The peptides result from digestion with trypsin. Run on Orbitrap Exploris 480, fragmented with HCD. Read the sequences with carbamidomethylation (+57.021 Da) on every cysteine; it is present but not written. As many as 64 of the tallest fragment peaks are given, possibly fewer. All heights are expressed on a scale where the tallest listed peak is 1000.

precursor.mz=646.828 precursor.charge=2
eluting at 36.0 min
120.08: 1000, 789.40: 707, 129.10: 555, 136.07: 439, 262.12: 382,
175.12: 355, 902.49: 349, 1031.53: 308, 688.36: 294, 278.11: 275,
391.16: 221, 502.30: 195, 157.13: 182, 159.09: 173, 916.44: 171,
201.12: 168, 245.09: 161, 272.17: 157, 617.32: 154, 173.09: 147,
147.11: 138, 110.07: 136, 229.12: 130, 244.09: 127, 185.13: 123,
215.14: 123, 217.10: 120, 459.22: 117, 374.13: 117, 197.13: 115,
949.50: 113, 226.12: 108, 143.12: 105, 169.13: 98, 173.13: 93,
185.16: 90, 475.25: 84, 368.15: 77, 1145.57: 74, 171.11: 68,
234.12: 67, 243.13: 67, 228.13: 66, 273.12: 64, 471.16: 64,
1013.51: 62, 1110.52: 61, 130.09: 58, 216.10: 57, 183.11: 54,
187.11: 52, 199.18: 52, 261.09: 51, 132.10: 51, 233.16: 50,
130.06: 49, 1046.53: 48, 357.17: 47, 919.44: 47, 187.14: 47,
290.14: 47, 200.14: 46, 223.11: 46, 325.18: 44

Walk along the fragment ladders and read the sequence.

The precursor is at m/z 646.828, its charge is 2+, and its neutral mass is 1291.641 Da.

The y series goes from the C-terminus, and its starting value is water plus a proton (19.018):
y1 175.12: +156.10 = R
y2 290.14: +115.02 = D
y4 502.30: +212.16 = possibly L/I + V (order not shown)
y5 617.32: +115.02 = D
y6 688.36: +71.04 = A
y7 789.40: +101.04 = T
y8 902.49: +113.09 = L/I
y9 1031.53: +129.04 = E
y10 1145.57: +114.04 = N
Last y ion to whole peptide (MH+): 147.08 = F

b series, read from the N-terminus, starting from a proton (1.007):
b2 262.12: +261.11 = possibly F + N (order not shown)
b3 391.16: +129.04 = E

From these steps alone: FNELTAD<212.16>DR. I and L are not distinguished.

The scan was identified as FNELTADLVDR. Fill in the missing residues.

LV accounts for the 212.16 gap (calc. 212.152).
The peptide's calculated mass is 1291.641 Da.

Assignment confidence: 0.99
Peak assignments: imm(F) at 120.08, int TA at 173.09, y1 at 175.12, int LT-CO at 187.14, int LT-H2O at 197.13, int DL-CO at 201.12, int LT at 215.14, int NE-CO at 216.10, int DL at 229.12, a2 at 234.12, int EL at 243.13, int NE at 244.09, b2-NH3 at 245.09, b2 at 262.12, y2-NH3 at 273.12, y2 at 290.14, int NEL at 357.17, b3-NH3 at 374.13, b3 at 391.16, y4 at 502.30, y5 at 617.32, y6 at 688.36, y7 at 789.40, y8 at 902.49, y9-H2O at 1013.51, y9 at 1031.53, y10 at 1145.57